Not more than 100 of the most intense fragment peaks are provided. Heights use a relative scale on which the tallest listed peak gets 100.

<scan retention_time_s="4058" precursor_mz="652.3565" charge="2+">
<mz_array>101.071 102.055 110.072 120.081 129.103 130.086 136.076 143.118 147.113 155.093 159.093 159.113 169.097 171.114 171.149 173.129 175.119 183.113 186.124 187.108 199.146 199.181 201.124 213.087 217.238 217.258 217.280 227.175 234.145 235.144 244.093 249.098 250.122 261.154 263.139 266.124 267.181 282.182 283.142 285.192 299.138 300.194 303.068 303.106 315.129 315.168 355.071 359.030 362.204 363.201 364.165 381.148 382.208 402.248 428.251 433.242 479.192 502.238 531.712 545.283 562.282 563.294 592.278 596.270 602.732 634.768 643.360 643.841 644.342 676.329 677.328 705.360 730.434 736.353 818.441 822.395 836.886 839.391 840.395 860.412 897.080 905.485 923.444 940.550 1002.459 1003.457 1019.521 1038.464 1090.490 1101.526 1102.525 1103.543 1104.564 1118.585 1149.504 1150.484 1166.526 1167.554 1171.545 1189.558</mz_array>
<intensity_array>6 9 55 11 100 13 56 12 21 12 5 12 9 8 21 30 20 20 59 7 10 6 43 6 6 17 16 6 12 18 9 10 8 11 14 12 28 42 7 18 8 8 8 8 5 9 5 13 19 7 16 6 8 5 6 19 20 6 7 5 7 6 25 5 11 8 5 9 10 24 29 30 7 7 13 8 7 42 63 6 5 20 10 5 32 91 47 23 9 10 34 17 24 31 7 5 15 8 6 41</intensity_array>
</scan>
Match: GKVNSIIIDNCK 99%
Modified residues: none
Share of listed intensity explained: 29%
Bond coverage: 10 of 11
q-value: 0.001
Protein match: Adenylyl cyclase-associated protein 2 (CAP2, P40123)
Location: 368-379
Species: Homo sapiens
Observed mass: 1302.698 Da
Residues the ladder does not order: G1-K2
Fragment matches:
129.10  y1-H2O
186.12  b2
1019.52  y9
1118.59  y10
705.36  y6
267.18  b3-H2O
592.28  y5
147.11  y1
905.49  y8
479.19  y4
285.19  b3
364.17  y3
818.44  y7
130.09  y1-NH3
644.34  prec-NH3^2 isotope
169.10  b2-NH3
643.84  prec-NH3^2
315.17  int(NSI)
382.21  b4-NH3
250.12  y2
428.25  int(NSII)
940.55  b9

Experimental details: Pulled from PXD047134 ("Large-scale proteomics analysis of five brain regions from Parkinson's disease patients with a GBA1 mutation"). The sample was sourced from Homo sapiens. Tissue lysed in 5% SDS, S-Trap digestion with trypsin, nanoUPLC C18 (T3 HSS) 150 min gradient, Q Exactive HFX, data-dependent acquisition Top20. Sample conditions: material: brain tissue; clinical group: idiopathic Parkinson's disease. Proteins were cut into peptides with trypsin. Fragmentation technique: HCD.